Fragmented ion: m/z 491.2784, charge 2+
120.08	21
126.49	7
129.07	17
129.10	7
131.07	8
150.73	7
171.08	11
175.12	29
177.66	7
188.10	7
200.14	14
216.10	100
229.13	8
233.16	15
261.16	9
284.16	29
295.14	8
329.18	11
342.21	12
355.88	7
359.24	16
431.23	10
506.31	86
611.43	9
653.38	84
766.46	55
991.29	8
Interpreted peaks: 175.12 (y1 +R); 359.24 (y3 +IA); 506.31 (y4 +F); 653.38 (y5 +F); 766.46 (y6 +L); 216.10 (b2 +TN); 329.18 (b3 +L); 229.13 (y2-NH3); 342.21 (y3-NH3); 188.10 (a2); 233.16 (int(LF-CO)); 261.16 (int(LF)); 295.14 (int(FF)); 120.08 (imm(F))
Peptide: TNLFFIAR
Posterior probability: 0.99
Mods: none; Formula: C47H72N12O11; Calculated monoisotopic mass: 980.5444 Da; Precursor error: -2.1 ppm; Explained intensity: 77%; Bond coverage: 5 of 7; From protein: Beta-adaptin-like protein (AXG93_1200s1350, A0A176WKW5); Protein's organism: Marchantia polymorpha; Precursor neutral mass: 980.542 Da; Order not shown by the fragments: T1-N2, I6-A7

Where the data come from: The sample originates from Marchantia polymorpha. Cleavage enzyme: trypsin. Mass spectrometer: Orbitrap Exploris 480. Fragmentation method: HCD.